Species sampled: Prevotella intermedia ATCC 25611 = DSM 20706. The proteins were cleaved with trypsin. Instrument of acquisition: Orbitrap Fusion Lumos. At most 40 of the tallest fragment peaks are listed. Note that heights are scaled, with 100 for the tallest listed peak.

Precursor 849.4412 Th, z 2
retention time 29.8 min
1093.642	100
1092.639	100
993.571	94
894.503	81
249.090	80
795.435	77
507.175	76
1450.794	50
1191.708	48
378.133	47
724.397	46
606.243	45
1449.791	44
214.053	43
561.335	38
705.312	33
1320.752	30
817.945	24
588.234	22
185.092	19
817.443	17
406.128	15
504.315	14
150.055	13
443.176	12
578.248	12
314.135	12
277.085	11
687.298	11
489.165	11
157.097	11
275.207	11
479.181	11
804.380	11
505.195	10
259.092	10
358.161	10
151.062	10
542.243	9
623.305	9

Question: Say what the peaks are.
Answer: y2 = 275.207, y4 = 504.315, y5 = 561.335, y6 = 724.397, y7 = 795.435, y8 = 894.503, y9 = 993.571, y10 = 1092.639, y11 = 1191.708, y12 = 1320.752, y13 = 1449.791, b2 = 249.090, b3 = 378.133, b4 = 507.175, b5 = 606.243, b6 = 705.312, b7 = 804.380, b2-CH4SO = 185.092, b3-CH4SO = 314.135, b4-CH4SO = 443.176, b4-H2O = 489.165, b5-CH4SO = 542.243, b5-H2O = 588.234, b6-H2O = 687.298, a4 = 479.181, a5 = 578.248, prec-CH4SO^2 = 817.443, int EE = 259.092, int M(+15.99)E = 277.085, int EEV = 358.161, int M(+15.99)EE = 406.128, int M(+15.99)EEV = 505.195, prec-CH4SO^2 M+1 = 817.945, y10 M+1 = 1093.642, y13 M+1 = 1450.794

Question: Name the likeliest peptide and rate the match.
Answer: {"TM(+15.99)EEVVVVAYGTQKK": "very strong"}

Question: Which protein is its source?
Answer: TonB-dependent receptor plug domain protein/RagA protein (PIOMA14_I_1589, A0A0S3UKS1), residues 102 to 116; the same sequence is also encoded elsewhere (other genes: 12).

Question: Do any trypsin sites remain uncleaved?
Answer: The number of missed sites is 1: after K14.

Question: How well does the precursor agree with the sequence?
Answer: The computed m/z is 849.4426; the error is therefore -1.6 ppm.